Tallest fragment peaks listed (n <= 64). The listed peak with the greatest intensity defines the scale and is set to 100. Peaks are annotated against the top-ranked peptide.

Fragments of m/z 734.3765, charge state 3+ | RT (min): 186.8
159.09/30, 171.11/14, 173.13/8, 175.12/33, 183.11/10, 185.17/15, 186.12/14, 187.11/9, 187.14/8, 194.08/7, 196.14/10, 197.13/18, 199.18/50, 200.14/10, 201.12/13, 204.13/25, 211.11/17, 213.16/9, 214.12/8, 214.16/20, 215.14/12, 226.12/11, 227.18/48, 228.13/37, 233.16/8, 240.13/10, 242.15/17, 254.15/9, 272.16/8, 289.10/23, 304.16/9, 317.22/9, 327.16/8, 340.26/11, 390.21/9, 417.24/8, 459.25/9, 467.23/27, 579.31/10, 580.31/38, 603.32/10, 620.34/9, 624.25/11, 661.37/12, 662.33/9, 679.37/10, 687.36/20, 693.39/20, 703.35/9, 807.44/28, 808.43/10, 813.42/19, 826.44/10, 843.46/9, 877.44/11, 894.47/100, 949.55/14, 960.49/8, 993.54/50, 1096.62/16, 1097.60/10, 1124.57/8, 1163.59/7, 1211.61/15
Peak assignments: {"y(1)": 175.12, "y(2)": 304.16, "y(3)": 467.23, "y(4)": 580.31, "y(5)": 693.39, "y(6)": 807.44, "y(7)": 894.47, "y(8)": 993.54, "y(9)": 1124.57, "y(10)": 1211.61, "b(2)": 242.15, "y(7)-NH3": 877.44, "b(6)-NH3": 679.37, "b(7)-NH3": 826.44, "a(2)": 214.16, "internal-PQT": 327.16}
Best candidate: QIKPQTFM(ox)SMVSNLLYER (confident, 98%)
Chemical formula: C97H157N25O29S2
Monoisotopic mass: 2200.1020 Da
Share of listed intensity explained: 38%
Bonds covered: 11 of 17

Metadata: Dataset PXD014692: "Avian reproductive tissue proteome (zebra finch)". Taxon: Taeniopygia guttata. Sample details: run type: fraction series; extract: RIPA buffer protein extract, SDS-PAGE in-gel tryptic digest. Digest: trypsin. The instrument was Q Exactive, and the fragmentation method was HCD.